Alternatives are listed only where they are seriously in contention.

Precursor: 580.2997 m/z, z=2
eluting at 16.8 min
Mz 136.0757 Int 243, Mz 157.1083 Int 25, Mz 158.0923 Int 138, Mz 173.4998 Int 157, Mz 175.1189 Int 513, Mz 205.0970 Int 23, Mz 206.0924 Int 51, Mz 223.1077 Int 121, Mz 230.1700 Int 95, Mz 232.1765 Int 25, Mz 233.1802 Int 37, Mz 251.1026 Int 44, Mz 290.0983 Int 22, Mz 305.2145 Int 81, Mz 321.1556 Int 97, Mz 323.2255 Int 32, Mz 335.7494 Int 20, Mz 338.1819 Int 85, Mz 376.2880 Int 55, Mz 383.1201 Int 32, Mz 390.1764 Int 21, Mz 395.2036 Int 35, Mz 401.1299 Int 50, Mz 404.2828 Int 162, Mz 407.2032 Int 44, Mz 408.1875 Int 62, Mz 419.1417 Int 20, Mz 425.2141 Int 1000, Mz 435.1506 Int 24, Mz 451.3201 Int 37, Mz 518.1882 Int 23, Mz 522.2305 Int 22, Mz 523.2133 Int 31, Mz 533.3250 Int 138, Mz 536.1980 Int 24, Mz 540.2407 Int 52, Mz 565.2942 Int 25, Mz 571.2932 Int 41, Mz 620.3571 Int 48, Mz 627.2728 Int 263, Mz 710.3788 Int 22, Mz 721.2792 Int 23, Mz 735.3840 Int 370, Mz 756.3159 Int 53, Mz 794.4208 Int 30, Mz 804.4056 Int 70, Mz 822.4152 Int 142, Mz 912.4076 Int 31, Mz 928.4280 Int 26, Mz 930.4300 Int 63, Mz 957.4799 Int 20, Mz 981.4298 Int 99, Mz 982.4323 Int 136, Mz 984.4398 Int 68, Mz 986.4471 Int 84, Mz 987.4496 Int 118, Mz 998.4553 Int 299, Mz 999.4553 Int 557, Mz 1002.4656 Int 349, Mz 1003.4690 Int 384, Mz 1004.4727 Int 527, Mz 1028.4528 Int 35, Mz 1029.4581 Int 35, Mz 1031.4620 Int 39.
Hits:
1. (+304.21)-VESDSYR, high, 99%
Chemical formula: C43[13C]7H79N11[15N]2O18
Calculated mass: 1158.5842 Da
Bond coverage: 6 of 6
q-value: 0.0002
From protein: Enolase-phosphatase E1 (Enoph1, Q5PPH0)
Position in protein: 185-191
Species: Rattus norvegicus
Precursor neutral mass: 1158.585 Da
Stretches of unproven order: none
What each peak is: imm. Y at 136.0757; y1-H2O at 157.1083; y1-NH3 at 158.0923; y1 at 175.1189; SY-CO internal at 223.1077; SY internal at 251.1026; SDS internal at 290.0983; whole tag at 305.2145; y2-NH3 at 321.1556; y2 at 338.1819; a1 at 376.2880; b1 at 404.2828; y3-H2O at 407.2032; y3-NH3 at 408.1875; ESDS internal at 419.1417; y3 at 425.2141; y4-H2O at 522.2305; y4-NH3 at 523.2133; b2 at 533.3250; y4 at 540.2407; precursor-H2O^2 at 571.2932; b3 at 620.3571; y5 at 627.2728; b4 at 735.3840; y6 at 756.3159; a5 at 794.4208; b5-H2O at 804.4056; b5 at 822.4152

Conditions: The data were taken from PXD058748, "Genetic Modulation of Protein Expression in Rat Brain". The analysed material came from Rattus norvegicus. Sample conditions: material: whole brain. The proteins had been digested by trypsin. The mass spectrometer used was Orbitrap Fusion, with HCD as the fragmentation method.